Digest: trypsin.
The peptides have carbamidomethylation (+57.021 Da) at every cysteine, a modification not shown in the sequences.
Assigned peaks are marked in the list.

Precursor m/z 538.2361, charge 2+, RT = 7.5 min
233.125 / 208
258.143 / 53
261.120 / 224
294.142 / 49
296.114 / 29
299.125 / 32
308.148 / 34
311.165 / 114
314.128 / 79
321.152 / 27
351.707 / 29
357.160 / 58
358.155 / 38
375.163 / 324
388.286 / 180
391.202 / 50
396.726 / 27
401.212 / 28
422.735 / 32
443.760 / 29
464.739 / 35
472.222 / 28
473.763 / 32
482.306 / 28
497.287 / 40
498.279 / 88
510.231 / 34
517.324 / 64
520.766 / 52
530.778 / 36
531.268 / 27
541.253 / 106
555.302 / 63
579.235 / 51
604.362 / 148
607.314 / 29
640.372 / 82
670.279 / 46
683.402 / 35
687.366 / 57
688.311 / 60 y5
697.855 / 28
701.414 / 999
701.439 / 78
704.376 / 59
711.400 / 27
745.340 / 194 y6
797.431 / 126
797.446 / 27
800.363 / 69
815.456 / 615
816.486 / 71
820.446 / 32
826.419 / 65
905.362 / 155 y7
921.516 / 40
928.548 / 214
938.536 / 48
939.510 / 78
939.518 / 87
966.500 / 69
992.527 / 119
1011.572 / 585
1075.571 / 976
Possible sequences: {"GLCGNFDHR": "55%"}
Measured neutral mass: 1074.458 Da